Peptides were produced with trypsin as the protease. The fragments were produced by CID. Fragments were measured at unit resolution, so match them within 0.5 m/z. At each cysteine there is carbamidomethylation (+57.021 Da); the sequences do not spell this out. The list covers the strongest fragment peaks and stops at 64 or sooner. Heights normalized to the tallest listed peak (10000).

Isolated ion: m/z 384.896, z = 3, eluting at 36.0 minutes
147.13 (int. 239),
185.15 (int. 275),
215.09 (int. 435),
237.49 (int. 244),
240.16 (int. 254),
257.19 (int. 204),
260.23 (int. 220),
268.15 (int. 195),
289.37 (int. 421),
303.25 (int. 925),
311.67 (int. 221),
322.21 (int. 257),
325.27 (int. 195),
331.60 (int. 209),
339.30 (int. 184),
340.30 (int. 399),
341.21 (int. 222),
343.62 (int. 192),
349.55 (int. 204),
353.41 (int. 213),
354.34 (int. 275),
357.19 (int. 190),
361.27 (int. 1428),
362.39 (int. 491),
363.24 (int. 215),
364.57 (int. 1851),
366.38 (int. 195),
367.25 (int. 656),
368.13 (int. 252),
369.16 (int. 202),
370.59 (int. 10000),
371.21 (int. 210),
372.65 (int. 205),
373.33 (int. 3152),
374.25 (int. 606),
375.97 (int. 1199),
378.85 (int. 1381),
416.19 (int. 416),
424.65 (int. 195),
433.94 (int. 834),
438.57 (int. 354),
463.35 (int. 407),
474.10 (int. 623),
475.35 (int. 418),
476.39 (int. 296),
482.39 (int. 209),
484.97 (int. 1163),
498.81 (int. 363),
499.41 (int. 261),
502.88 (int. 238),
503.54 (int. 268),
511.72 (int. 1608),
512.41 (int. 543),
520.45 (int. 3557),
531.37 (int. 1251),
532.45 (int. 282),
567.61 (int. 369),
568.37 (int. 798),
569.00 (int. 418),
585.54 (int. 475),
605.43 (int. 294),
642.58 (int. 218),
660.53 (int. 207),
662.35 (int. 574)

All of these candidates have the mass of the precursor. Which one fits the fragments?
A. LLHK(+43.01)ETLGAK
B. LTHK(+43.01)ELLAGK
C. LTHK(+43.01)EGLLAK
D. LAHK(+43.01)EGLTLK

The peptide is LAHK(+43.01)EGLTLK (D).

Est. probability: 0.85
Explained peaks: 520.45 = y9 2+, 511.72 = y9-H2O 2+ or y9-NH3 2+, 361.27 = y3, 378.85 = parent-H2O 3+, 531.37 = y5, 484.97 = y8 2+, 362.39 = y3 isotope, 532.45 = y5 isotope, 185.15 = b2, 322.21 = b3, 147.13 = y1, 260.23 = y2, 660.53 = y6